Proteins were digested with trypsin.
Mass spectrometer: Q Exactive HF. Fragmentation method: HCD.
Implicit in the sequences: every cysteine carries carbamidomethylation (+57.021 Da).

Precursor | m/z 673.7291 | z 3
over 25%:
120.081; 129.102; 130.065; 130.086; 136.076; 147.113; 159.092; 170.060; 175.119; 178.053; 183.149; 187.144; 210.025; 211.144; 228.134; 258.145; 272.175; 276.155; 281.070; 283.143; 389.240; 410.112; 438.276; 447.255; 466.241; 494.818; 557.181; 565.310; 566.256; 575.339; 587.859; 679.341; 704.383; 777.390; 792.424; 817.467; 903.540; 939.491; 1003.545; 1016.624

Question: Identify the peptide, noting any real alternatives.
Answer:
- LNTHVKPLIWIESVIEK - 99%

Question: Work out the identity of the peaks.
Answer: 704.383 is y6, 159.092 is immonium W, 817.467 is y7, 1003.545 is y8, 129.102 is y1-H2O, 147.113 is y1, 565.310 is b5, 211.144 is internal PL, 130.086 is y1-NH3, 903.540 is b8, 276.155 is y2, 1016.624 is b9, 575.339 is y5, 183.149 is internal PL-CO, 258.145 is y2-H2O, 228.134 is b2, 389.240 is y3, 466.241 is b4